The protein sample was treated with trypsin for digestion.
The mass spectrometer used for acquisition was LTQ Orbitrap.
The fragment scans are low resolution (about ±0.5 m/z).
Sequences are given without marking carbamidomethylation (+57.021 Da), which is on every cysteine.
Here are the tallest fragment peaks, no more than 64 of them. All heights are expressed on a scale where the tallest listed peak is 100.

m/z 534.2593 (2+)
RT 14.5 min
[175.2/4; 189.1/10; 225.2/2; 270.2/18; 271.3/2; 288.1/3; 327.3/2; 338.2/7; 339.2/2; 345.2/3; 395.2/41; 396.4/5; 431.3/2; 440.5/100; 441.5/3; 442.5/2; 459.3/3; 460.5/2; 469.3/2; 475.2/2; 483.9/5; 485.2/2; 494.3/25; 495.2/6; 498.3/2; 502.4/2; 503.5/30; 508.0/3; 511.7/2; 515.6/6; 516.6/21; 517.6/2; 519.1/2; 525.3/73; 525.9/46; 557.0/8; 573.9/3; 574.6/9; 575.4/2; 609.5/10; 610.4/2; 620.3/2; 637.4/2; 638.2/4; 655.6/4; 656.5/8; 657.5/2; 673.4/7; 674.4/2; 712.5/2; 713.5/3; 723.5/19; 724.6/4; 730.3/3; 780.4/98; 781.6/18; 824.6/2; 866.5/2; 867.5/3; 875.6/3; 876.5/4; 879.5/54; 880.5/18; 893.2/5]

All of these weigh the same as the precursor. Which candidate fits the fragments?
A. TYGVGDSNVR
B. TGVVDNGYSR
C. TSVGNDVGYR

TSVGNDVGYR, option C. Per candidate, the matched b and y ions number 4 for A, 3 for B and 18 for C.

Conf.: near certain
Interpreted peaks: y1 (175.2) | b2 (189.1) | b3-H2O (270.2) | b3 (288.1) | b4-H2O (327.3) | y2 (338.2) | b4 (345.2) | y3 (395.2) | y8++ (440.5) | b5 (459.3) | y9++ (483.9) | y4 (494.3) | y4 13C (495.2) | precursor-H2O++ (525.3) | y5 (609.5) | y5 13C (610.4) | b7-NH3 (656.5) | b7-NH3 13C (657.5) | b7 (673.4) | b7 13C (674.4) | b8-H2O (712.5) | y6 (723.5) | y6 13C (724.6) | b8 (730.3) | y7 (780.4) | y7 13C (781.6) | b9-H2O (875.6) | b9-NH3 (876.5) | y8 (879.5) | y8 13C (880.5)